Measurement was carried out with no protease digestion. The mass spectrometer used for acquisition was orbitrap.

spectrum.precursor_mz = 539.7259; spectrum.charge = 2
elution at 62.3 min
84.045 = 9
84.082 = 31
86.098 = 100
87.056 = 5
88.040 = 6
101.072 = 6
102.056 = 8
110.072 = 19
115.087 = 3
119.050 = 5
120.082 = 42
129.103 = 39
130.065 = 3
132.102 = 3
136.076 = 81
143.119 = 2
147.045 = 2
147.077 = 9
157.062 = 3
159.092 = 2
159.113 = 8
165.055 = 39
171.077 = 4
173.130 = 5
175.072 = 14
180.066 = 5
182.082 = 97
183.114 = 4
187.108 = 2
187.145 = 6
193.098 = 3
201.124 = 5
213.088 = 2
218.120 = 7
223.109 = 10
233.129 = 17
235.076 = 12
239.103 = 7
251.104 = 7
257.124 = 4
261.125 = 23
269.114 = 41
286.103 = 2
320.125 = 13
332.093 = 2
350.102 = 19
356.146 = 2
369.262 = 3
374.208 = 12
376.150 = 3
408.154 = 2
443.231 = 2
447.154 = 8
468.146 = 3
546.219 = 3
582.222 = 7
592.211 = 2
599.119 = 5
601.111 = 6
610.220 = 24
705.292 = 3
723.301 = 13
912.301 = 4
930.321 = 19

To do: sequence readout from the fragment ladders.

The uncharged mass of the precursor at m/z 539.7259 (2+) is 1077.437 Da.

y series read C-terminus first; origin at water plus a proton (19.018):
y1 182.082: +163.064 = Y
y2 269.114: +87.032 = S
y3 356.146: +87.032 = S
Final y -> MH+: 722.30 = unidentified residues

The b ladder begins at 1.007 (a proton) and is read from the N-terminus:
b2 235.076: +234.069 = maybe C + M, or M(+15.99) + S; order not shown
b3 350.102: +115.026 = D
b4 447.154: +97.052 = P
b5 610.220: +163.066 = Y
b6 723.301: +113.081 = L/I
What remains between the final b ion and the whole peptide (MH+, less water)? 337.13 = unidentified residues

Result: [234.069 Da]DPYLSSY, incomplete where a mass is shown. L stands for leucine or isoleucine, which have the same mass.

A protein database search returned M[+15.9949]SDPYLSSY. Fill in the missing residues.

M[+15.9949]S accounts for the 234.069 gap (calc. 234.067).
Total: 1077.432 Da calculated, 1077.437 Da from the precursor.

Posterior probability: 99%
Labelled peaks: [(86.098, "Imm-L/I"), (182.082, "y1"), (136.076, "Imm-Y"), (269.114, "y2"), (610.220, "b5"), (261.125, "PY internal"), (350.102, "b3"), (233.129, "PY-CO internal"), (175.072, "SS internal"), (723.301, "b6"), (235.076, "b2"), (374.208, "PYL internal"), (147.077, "SS-CO internal"), (447.154, "b4"), (251.104, "y2-H2O"), (582.222, "a5"), (88.040, "Imm-D"), (201.124, "LS internal"), (173.130, "LS-CO internal"), (171.077, "b2-CH4SO"), (183.114, "LS-H2O internal"), (157.062, "SS-H2O internal"), (705.292, "b6-H2O"), (546.219, "b5-CH4SO"), (376.150, "DPY internal"), (332.093, "b3-H2O"), (286.103, "b3-CH4SO"), (592.211, "b5-H2O"), (213.088, "DP internal"), (356.146, "y3")]